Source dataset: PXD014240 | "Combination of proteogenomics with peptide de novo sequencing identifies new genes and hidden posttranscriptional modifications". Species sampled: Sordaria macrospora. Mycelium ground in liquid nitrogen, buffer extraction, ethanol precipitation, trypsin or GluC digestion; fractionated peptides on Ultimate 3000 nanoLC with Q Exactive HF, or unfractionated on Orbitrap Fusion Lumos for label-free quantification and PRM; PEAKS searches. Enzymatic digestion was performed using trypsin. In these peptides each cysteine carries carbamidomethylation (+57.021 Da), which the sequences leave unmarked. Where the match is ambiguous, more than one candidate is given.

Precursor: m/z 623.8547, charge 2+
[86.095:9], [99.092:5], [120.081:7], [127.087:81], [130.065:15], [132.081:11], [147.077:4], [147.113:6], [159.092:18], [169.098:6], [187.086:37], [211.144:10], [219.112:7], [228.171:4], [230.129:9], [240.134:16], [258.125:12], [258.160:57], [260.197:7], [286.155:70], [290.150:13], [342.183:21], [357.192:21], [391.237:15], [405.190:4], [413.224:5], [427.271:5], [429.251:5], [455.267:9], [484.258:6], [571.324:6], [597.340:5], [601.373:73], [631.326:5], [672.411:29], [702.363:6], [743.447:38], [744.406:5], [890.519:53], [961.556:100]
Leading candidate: VWAFAAPLMLK, high, 99%
Molecular formula: C62H95N13O12S; Precursor mass error: +0.4 ppm; Explained intensity: 76%; Backbone bonds with an ion: 8 of 10; Taxon: Sordaria macrospora; Residues whose order the peaks leave open: V1-W2, P7-L8
Annotated peaks:
961.556	y9
601.373	y5
286.155	b2
258.160	a2
890.519	y8
743.447	y7
672.411	y6
342.183	internal-PLM
357.192	b3
159.092	imm. W
240.134	internal-AAP
391.237	y3
290.150	internal-AFA
258.125	internal-WA
211.144	internal-PL
86.095	imm. L/I
455.267	internal-PLML
230.129	internal-WA-28
120.081	imm. F
219.112	internal-AF
260.197	y2
169.098	internal-AP
147.113	y1
413.224	internal-APLM
405.190	internal-WAF